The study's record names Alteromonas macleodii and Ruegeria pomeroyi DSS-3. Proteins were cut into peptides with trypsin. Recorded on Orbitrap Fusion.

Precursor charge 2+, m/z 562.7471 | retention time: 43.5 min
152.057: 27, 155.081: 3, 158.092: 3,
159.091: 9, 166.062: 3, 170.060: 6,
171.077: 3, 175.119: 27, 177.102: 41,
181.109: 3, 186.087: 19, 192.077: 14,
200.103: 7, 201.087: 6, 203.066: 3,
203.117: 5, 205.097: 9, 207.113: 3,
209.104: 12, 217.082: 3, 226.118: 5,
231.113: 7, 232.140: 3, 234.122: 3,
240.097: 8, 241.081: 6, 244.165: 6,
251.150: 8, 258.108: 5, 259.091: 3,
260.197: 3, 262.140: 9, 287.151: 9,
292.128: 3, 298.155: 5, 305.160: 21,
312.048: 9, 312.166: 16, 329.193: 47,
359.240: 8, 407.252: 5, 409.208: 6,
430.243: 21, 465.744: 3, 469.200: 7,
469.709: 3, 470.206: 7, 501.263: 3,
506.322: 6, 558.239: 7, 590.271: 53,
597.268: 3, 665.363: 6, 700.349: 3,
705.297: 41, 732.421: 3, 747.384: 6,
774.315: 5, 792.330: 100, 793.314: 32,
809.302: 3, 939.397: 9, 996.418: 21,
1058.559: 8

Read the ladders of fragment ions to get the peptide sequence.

The precursor at m/z 562.7471, charge 2+, has a neutral mass of 1123.480 Da.

y fragments, read from the C-terminus, starting with one water and one proton (19.018):
y1 175.119: +156.101 = R
y2 232.140: +57.021 = G
y3 329.193: +97.053 = P
y4 430.243: +101.050 = T
y5 590.271: +160.028 = C(+57.02)
y6 705.297: +115.026 = D
y7 792.330: +87.033 = S
y8 939.397: +147.067 = F
y9 996.418: +57.021 = G
Delta mass, final y ion to intact peptide (MH+): 128.07 = possibly Q, or A + G (order not shown)

The steps fix {128.07}GFSDC[Carbamidomethyl]TPGR, where a mass stands for residues that they leave open.

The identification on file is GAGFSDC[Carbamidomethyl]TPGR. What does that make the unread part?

The gap of 128.07 is GA, calculated 128.059.
Total: 1123.472 Da calculated, 1123.480 Da from the precursor.

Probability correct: 90%
Annotated peaks: y7 (792.33), y5 (590.27), y3 (329.19), int(GF-CO) (177.10), y6 (705.30), y1 (175.12), y4 (430.24), y9 (996.42), b3 (186.09), y3-NH3 (312.17), int(GF) (205.10), y8 (939.40), y8++ (470.21), y7-H2O (774.32), int(GFS) (292.13), a3 (158.09), int(SD) (203.07), y2 (232.14), int(PG) (155.08)